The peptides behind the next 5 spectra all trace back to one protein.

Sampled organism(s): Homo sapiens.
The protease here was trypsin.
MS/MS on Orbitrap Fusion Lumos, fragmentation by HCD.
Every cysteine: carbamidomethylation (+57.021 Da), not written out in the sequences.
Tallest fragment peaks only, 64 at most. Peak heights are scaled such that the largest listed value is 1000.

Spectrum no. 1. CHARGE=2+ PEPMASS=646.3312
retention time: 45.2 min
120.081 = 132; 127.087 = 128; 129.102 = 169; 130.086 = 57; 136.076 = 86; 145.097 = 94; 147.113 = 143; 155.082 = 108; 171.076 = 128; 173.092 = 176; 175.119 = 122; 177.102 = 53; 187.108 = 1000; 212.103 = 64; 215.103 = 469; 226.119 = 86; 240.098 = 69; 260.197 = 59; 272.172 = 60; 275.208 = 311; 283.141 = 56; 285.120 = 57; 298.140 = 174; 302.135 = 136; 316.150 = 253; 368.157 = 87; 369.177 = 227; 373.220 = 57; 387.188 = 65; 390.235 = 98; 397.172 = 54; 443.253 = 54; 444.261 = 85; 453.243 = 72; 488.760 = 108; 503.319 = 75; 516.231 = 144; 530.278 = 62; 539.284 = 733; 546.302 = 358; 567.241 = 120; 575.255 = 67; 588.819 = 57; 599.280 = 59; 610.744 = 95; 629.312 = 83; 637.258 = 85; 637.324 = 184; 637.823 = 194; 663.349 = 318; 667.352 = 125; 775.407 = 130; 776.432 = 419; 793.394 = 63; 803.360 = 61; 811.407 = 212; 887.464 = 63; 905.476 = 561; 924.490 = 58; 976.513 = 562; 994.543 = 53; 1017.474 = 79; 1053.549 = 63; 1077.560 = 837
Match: N(+0.98)VTAQ(+0.98)ICIDKK
Assignment confidence: 0.99
Also possible: none in contention
Fragment ions:
129.10  y1-H2O
130.09  y1-NH3
145.10  int TA-CO
147.11  y1
155.08  int TA-H2O
173.09  int TA
187.11  a2
215.10  b2
275.21  y2
298.14  b3-H2O
302.14  int TAQ(+0.98)
316.15  b3
369.18  b4-H2O
387.19  b4
390.24  y3
453.24  y7 2+
488.76  y8 2+
503.32  y4
516.23  b5
530.28  y9-H2O 2+
539.28  y9 2+
588.82  y10 2+
629.31  b6
637.32  prec-H2O 2+
637.82  prec-NH3 2+
663.35  y5
776.43  y6
887.46  y7-H2O
905.48  y7
976.51  y8
1077.56  y9

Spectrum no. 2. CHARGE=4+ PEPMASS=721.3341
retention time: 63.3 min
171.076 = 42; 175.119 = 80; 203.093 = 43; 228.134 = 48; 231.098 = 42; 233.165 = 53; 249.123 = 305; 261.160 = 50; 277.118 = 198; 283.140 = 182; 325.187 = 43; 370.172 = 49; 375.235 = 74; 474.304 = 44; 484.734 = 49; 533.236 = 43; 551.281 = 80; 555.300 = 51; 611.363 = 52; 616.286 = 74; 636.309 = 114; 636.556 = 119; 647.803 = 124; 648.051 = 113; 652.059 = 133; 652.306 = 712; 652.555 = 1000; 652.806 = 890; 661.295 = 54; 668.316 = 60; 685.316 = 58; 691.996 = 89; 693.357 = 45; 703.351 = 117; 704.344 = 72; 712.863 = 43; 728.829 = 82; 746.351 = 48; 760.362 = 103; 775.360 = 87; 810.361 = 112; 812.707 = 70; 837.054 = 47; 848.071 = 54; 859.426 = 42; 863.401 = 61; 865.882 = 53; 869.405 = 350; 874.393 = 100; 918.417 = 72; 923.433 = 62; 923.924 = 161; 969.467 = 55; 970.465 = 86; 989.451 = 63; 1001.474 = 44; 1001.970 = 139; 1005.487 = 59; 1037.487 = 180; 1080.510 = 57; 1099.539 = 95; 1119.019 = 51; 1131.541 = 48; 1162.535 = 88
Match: FEPGQSYAGVVQYSHSQ(+0.98)M(+15.99)Q(+0.98)EHVSLR
Assignment confidence: 0.85
Also possible: none in contention
Fragment ions:
175.12  y1
228.13  int AGV
249.12  a2
277.12  b2
283.14  int PGQ
370.17  int PGQS
375.24  y3
474.30  y4
533.24  int PGQSY
611.36  y5
616.29  y15 3+
652.31  y23 4+
652.56  y23 4+ 13C
652.81  y23 4+ 13C2
668.32  y17 3+
685.32  y11 2+
692.00  y18 3+
728.83  y12 2+
746.35  y19 3+
775.36  y20 3+
810.36  y13 2+
837.05  y22 3+
865.88  y14-NH3 2+
869.41  b16 2+
874.39  y14 2+
923.92  y15 2+
1001.97  y17 2+
1005.49  y18-CH4SO 2+
1037.49  y18 2+
1119.02  y19 2+
1162.54  y20 2+

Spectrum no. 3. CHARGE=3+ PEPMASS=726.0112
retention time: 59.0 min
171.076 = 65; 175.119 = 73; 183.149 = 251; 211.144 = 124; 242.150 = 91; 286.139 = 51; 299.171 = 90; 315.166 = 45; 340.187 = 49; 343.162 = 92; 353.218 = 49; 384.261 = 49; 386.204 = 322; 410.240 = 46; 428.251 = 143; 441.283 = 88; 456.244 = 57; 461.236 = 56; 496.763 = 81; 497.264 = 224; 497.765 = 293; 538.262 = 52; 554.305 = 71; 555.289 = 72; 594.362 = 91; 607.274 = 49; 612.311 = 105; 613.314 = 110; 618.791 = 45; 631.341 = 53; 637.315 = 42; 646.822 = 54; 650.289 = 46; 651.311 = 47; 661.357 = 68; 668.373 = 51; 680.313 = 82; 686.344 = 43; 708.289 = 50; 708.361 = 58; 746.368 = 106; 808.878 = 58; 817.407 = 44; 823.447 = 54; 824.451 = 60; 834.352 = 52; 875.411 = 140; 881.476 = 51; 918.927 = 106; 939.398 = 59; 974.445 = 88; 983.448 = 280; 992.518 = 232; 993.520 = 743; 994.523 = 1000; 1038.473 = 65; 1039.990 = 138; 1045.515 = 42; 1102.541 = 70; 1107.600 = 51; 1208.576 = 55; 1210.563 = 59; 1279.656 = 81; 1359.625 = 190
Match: PLEGYKEPCGGLEDAVNEAK
Assignment confidence: 0.99
Also possible: none in contention
Fragment ions:
183.15  a2
211.14  b2
286.14  int DAV
340.19  b3
343.16  int VNE
461.24  y4
631.34  y6
651.31  b12 2+
680.31  y13 2+
746.37  y7
817.41  b7
875.41  y8
918.93  y17 2+
974.45  y18-H2O 2+
983.45  y18 2+
1039.99  y19 2+
1045.52  y10
1102.54  y11
1359.63  y13

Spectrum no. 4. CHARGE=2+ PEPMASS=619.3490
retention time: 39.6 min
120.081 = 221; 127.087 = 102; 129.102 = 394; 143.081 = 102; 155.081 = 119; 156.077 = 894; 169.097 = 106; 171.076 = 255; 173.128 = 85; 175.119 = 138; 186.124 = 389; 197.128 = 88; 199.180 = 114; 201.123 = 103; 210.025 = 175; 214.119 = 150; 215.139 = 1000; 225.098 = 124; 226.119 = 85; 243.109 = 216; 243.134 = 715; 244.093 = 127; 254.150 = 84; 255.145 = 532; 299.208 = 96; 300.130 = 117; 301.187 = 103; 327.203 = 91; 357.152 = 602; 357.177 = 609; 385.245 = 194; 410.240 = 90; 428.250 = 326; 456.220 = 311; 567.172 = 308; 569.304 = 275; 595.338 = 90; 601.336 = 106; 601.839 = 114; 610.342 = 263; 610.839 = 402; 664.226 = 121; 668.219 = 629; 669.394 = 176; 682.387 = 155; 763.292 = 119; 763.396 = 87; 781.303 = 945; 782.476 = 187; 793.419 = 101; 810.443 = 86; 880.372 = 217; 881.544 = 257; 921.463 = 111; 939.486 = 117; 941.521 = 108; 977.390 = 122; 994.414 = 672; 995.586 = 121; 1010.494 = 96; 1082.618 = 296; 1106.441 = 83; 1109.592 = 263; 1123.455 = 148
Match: KGLEQLLVGGSH
Assignment confidence: 0.99
Also possible: none in contention
Fragment ions:
156.08  y1
169.10  b2-NH3
186.12  b2
214.12  int VGG
225.10  y2-H2O
243.11  y2
299.21  b3
300.13  y3
327.20  int LVGG
357.15  y4
410.24  b4-H2O
428.25  b4
456.22  y5
569.30  y6
610.34  prec-H2O 2+
610.84  prec-NH3 2+
669.39  b6
682.39  y7
782.48  b7
793.42  y8-NH3
810.44  y8
881.54  b8
939.49  y9
995.59  b10
1082.62  b11
1109.59  y11

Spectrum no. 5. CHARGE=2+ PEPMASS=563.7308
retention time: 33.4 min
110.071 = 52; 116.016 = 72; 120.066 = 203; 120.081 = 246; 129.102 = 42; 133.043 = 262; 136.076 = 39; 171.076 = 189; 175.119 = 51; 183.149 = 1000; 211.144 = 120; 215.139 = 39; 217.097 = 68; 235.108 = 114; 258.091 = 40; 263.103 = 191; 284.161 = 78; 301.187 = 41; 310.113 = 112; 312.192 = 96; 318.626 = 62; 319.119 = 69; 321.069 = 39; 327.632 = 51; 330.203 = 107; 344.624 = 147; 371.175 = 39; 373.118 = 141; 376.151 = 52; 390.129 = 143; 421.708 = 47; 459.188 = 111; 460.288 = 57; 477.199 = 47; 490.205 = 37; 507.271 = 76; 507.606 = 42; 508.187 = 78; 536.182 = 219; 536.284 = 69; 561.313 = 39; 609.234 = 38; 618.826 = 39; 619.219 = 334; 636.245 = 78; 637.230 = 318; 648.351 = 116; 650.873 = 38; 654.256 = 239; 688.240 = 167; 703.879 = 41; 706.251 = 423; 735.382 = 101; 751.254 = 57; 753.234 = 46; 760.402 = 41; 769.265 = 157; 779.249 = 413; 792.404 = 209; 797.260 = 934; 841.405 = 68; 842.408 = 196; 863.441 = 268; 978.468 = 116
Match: CPDYTCPIT
Assignment confidence: 0.99
Also possible: none in contention
Fragment ions:
120.07  y1
133.04  a1
136.08  imm Y
215.14  y2-H2O
258.09  b2
312.19  y3-H2O
330.20  y3
371.18  int CPI
373.12  b3
376.15  int PDY
477.20  int PDYT
508.19  a4
536.18  b4
609.23  a5
619.22  b5-H2O
637.23  b5
769.27  a6
779.25  b6-H2O
797.26  b6

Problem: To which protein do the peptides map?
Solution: Collagen alpha-1(VI) chain (COL6A1, P12109).

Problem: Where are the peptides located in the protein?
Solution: KGLEQLLVGGSH (135-146), PLEGYKEPCGGLEDAVNEAK (161-180), FEPGQSYAGVVQYSHSQMQEHVSLR (653-677), NVTAQICIDKK (804-814), CPDYTCPIT (815-823).

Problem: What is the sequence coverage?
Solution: 77 of 1028 residues (7%).